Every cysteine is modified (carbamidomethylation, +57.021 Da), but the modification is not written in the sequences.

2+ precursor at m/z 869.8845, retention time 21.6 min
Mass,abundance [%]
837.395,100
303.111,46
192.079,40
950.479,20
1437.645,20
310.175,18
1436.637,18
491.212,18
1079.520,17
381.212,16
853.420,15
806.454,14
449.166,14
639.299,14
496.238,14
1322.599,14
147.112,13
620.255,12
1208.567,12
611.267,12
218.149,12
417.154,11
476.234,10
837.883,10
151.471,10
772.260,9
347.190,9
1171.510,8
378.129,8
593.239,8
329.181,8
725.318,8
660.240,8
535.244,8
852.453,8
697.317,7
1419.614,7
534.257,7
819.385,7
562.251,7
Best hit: [+43.0058]-MQNNEELPTYEEAK
Estimated confidence: moderate
Next best: none close
Matched peaks: y1 = 147.112; y2 = 218.149; b2 = 303.111; y3-H2O = 329.181; y3 = 347.190; b3 = 417.154; y4 = 476.234; int PTYE = 491.212; int PTYEE = 620.255; y5 = 639.299; b5 = 660.240; b6-NH3 = 772.260; y7-H2O = 819.385; y7 = 837.395; y8 = 950.479; y9 = 1079.520; y10 = 1208.567; y11 = 1322.599; y12-NH3 = 1419.614; y12 = 1436.637; y12 13C = 1437.645

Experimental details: Derived from Homo sapiens. The sample: strain: HEK-293T; material: cells; genotype: Flag-CDK4 overexpression; treatment: anti-Flag immunoprecipitation; time: 48 h after transfection; extract: Flag M2-agarose pull-down, SDS-PAGE. The peptides result from digestion with trypsin. Acquisition: HCD on Orbitrap Fusion Lumos.